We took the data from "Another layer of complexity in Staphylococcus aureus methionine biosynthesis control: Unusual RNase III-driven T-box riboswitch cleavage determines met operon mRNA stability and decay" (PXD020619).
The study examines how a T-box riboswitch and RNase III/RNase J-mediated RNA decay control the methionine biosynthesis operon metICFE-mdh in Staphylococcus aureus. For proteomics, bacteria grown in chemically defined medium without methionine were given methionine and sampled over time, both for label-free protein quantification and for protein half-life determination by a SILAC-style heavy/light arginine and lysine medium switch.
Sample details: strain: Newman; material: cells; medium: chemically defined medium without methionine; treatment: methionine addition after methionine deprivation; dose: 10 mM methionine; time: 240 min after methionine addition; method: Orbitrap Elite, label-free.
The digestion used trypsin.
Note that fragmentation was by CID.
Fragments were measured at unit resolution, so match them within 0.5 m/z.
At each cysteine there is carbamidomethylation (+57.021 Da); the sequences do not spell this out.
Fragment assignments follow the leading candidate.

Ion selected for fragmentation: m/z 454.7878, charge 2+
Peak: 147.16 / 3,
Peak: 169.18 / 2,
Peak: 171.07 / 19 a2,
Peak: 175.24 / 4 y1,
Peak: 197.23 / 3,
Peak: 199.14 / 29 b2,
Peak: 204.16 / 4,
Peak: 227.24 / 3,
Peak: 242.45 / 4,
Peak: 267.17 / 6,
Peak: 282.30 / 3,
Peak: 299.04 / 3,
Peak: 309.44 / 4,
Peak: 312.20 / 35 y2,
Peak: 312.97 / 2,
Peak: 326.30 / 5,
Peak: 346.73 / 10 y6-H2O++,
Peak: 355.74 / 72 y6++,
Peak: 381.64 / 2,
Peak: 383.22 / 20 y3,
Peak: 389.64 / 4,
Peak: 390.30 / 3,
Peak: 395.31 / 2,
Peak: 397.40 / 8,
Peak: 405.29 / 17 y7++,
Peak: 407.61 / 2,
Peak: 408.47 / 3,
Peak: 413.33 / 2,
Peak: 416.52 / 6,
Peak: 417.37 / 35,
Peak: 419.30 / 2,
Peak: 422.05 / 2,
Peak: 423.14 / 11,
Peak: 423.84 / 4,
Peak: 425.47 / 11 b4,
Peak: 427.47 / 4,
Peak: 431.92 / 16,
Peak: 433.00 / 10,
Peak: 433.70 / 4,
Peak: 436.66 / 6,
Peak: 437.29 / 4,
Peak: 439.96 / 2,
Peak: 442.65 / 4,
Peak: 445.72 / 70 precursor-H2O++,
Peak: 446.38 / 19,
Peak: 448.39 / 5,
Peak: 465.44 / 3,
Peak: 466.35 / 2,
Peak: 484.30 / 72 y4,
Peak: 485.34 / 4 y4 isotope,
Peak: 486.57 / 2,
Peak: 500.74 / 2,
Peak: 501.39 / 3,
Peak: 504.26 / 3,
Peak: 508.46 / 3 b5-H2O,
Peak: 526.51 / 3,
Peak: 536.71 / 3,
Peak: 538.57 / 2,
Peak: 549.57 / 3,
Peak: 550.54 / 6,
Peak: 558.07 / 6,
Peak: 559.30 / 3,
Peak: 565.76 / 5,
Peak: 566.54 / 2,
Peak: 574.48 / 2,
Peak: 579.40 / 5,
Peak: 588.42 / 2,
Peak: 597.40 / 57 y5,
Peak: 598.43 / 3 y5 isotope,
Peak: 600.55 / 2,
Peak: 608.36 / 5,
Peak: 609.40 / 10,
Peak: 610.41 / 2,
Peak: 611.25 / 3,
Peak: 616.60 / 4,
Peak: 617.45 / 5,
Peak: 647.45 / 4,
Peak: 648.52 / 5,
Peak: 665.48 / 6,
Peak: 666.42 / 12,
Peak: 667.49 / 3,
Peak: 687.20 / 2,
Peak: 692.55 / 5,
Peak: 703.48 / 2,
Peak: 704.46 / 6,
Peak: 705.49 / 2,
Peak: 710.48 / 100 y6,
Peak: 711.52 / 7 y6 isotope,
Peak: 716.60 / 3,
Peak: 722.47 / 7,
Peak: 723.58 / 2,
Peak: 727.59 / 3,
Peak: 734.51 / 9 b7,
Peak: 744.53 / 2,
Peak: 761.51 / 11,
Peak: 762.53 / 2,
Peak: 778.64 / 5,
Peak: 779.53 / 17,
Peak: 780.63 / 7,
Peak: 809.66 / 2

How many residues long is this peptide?
Length: 8 residues.

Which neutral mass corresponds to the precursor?
907.561 Da = 2 × (m/z − 1.00728).

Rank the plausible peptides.
VVLLTAHR [99%]

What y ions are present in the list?
y1, y2, y3, y4, y5, y6 and y7.

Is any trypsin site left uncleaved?
No missed sites.